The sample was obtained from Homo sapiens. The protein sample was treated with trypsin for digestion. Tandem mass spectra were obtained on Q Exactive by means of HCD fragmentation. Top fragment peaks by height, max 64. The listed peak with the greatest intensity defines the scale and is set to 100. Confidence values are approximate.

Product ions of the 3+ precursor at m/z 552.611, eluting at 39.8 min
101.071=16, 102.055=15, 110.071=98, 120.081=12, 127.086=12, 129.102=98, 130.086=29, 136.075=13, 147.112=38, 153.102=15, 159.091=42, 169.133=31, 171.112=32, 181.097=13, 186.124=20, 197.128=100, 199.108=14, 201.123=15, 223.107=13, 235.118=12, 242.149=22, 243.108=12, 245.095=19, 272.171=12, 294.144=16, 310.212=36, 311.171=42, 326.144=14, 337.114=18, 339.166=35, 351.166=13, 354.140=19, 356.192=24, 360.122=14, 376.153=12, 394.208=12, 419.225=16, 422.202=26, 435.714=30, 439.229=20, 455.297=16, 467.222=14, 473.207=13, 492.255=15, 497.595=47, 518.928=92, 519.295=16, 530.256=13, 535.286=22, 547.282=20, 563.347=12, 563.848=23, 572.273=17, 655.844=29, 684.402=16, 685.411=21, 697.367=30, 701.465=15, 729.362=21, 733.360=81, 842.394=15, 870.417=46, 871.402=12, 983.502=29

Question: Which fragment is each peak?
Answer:
y1 147.112
y4 419.225
y5 547.282
y6 733.360
y7 870.417
y7++ 435.714
y8 983.502
y8++ 492.255
y11++ 655.844
y12++ 729.362
y13+++ 518.928
b2 199.108
y1-H2O 129.102
y1-NH3 130.086
y5-NH3 530.256
y12-CH4SO++ 697.367
b2-H2O 181.097
a2 171.112
int PM(ox)D 360.122
int M(ox)DL 376.153
int PM(ox)DL 473.207
int PM(ox)DLV 572.273
Q immonium 101.071
H immonium 110.071
W immonium 159.091

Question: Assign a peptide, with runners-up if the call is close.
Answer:
1) TPM(ox)DLVLHWQNGTK, secure